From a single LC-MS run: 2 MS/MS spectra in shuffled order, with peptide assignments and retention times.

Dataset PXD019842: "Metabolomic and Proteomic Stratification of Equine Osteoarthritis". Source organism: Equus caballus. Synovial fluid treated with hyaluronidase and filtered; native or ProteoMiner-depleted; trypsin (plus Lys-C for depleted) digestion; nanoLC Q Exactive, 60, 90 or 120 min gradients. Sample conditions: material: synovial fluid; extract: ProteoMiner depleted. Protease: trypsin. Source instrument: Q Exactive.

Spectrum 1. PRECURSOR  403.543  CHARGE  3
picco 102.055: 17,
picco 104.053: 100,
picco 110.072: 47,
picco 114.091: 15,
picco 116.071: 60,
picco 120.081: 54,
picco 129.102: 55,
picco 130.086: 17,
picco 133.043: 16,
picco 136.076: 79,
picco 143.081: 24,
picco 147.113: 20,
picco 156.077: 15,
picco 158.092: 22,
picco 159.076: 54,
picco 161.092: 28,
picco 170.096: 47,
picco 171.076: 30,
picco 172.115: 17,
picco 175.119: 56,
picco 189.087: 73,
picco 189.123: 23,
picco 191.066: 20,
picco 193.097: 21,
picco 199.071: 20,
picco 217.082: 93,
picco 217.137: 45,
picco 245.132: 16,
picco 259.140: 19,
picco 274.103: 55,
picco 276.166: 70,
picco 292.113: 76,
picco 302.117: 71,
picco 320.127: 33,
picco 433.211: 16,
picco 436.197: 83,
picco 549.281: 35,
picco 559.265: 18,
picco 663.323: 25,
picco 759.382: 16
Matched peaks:
175.119: y1
276.166: y2
436.197: y3
549.281: y4
663.323: y5
189.087: b2
320.127: b3
433.211: b4
158.092: y1-17
259.140: y2-17
759.382: y6-17
171.076: b2-18
302.117: b3-18
161.092: a2
217.137: MI-28 internal
245.132: MI internal
104.053: immonium M
133.043: immonium C(cam)
Ranking: {"STMILNLC(cam)TR": "99%"}
RT (min): 51.3

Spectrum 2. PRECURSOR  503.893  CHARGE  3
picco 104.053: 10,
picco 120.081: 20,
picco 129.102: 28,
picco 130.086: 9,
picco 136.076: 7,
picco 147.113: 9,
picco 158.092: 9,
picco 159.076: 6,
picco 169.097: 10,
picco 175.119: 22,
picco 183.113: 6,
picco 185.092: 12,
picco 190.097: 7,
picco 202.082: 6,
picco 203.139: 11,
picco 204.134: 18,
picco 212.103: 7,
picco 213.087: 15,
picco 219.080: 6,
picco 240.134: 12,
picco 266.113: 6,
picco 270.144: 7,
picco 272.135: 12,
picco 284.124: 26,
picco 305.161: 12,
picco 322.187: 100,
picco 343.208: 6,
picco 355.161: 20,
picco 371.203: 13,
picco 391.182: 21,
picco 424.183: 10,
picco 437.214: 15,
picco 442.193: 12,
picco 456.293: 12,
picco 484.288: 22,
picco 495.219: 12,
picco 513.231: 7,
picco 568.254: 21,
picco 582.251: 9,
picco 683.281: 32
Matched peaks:
175.119: y1
322.187: y2
437.214: y3
568.254: y4
683.281: y5
213.087: b2
284.124: b3
355.161: b4
442.193: b5
513.231: b6
158.092: y1-17
305.161: y2-17
266.113: b3-18
424.183: b5-18
495.219: b6-18
582.251: b7-18
185.092: a2
159.076: AS internal
169.097: PA internal
202.082: SN internal
240.134: PAA internal
104.053: immonium M
120.081: immonium F
Ranking: {"DPAASASNLDMDFR": "99%"}
RT (min): 52.0